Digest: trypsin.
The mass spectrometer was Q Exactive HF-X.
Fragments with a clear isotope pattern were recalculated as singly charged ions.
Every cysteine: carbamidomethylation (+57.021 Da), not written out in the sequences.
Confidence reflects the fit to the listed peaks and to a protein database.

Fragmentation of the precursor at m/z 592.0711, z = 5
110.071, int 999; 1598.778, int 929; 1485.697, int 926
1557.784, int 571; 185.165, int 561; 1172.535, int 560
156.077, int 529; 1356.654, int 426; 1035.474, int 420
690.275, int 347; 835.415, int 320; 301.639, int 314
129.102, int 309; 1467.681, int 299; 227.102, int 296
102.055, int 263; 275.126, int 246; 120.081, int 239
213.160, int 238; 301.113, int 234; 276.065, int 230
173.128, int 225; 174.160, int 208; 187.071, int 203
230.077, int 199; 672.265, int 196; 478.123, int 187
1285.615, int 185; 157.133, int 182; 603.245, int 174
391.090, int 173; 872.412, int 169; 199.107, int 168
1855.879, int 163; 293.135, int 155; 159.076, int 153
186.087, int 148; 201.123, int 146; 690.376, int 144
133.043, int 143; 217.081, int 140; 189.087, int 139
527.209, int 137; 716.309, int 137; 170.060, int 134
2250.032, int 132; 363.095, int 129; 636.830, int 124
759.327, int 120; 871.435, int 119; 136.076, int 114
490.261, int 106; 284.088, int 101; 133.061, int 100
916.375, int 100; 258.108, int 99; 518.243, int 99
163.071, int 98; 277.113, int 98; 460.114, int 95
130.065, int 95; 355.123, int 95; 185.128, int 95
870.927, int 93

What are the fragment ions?
* 156.077 = y1
* 293.135 = y2
* 759.327 = y6
* 872.412 = y7
* 1035.474 = y8
* 518.243 = y8++
* 1172.535 = y9
* 1285.615 = y10
* 1356.654 = y11
* 1485.697 = y12
* 1598.778 = y13
* 835.415 = y14++
* 870.927 = y15++
* 1855.879 = y16
* 213.160 = b2
* 603.245 = b5
* 690.275 = b6
* 916.375 = b8
* 275.126 = y2-H2O
* 527.209 = y4-NH3
* 1467.681 = y12-H2O
* 2250.032 = y20-NH3
* 672.265 = b6-H2O
* 185.165 = a2
* 157.133 = internal AL-CO
* 159.076 = internal DA-CO
* 185.128 = internal AL
* 186.087 = internal AN
* 187.071 = internal DA
* 199.107 = internal PE-CO
* 227.102 = internal PE
* 230.077 = internal ND
* 258.108 = internal DAA
* 276.065 = internal DC
* 301.113 = internal AND
* 363.095 = internal CDS
* 391.090 = internal DCD
* 478.123 = internal DCDS
* 102.055 = imm. E
* 110.071 = imm. H
* 133.043 = imm. C(cam)
* 136.076 = imm. Y
* 871.435 = y15++ 13C

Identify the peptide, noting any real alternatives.
IVDCDSPEANDAALEALHYINTNHHH
Confidence: 0.99
Runners-up: none